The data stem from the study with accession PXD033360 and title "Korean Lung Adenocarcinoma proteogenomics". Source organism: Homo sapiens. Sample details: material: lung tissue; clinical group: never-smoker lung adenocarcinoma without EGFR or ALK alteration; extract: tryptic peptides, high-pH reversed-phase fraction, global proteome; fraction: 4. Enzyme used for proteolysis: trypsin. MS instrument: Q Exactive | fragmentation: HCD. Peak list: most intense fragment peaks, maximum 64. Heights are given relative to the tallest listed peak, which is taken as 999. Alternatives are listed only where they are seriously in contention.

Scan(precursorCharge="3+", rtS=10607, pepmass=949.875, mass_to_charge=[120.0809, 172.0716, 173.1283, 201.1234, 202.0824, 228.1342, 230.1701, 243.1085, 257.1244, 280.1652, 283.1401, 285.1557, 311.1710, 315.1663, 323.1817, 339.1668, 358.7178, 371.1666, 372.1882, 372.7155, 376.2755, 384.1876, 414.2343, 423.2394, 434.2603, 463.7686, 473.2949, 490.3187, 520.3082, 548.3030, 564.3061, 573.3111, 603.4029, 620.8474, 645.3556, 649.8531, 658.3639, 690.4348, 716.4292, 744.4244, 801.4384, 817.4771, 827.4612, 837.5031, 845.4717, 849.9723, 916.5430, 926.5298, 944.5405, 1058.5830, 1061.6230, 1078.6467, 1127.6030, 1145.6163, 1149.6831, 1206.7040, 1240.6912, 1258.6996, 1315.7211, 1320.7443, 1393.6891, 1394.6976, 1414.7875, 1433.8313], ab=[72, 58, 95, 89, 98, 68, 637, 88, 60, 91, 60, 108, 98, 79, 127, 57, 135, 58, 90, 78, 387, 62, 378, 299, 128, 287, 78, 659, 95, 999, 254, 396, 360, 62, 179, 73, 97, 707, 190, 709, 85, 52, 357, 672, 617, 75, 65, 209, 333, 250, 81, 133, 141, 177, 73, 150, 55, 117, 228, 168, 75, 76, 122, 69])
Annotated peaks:
376.2755 y1 +K[TMT6plex]
490.3187 y2 +N
603.4029 y3 +L
690.4348 y4 +S
837.5031 y5 +F
1078.6467 y7 +QL
1149.6831 y8 +A
1206.7040 y9 +G
1320.7443 y10 +N
1433.8313 y11 +L
434.2603 b2 +[TMT6plex]-GF
548.3030 b3 +N
645.3556 b4 +P
744.4244 b5 +V
845.4717 b6 +T
944.5405 b7 +V
1058.5830 b8 +N
1145.6163 b9 +S
1258.6996 b10 +L
1315.7211 b11 +G
1414.7875 b12 +V
473.2949 y2-NH3
1061.6230 y7-NH3
827.4612 b6-H2O
926.5298 b7-H2O
1127.6030 b9-H2O
1240.6912 b10-H2O
520.3082 a3
716.4292 a5
817.4771 a6
916.5430 a7
172.0716 int. NG
173.1283 int. VT-CO
201.1234 int. VT
202.0824 int. NS
228.1342 int. LN
243.1085 int. NGA
257.1244 int. GAQ
285.1557 int. LNG
311.1710 int. NPV
315.1663 int. TVN
371.1666 int. NGAQ
372.1882 int. NSLG
414.2343 int. VTVN
120.0809 imm. F
230.1701 tag ion
Best match: [TMT6plex]-GFNPVTVNSLGVLNGAQLFSLNK[TMT6plex]
How sure: high
Modified residues: a TMT 6/10/11-plex tag on the N-terminus and a TMT 6/10/11-plex tag on K23
Monoisotopic mass: 2846.6060 Da
Bonds covered: 20 of 22
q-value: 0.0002
Taxon: Homo sapiens
Measured neutral mass: 2846.603 Da
Residues whose order the peaks leave open: G1-F2, Q17-L18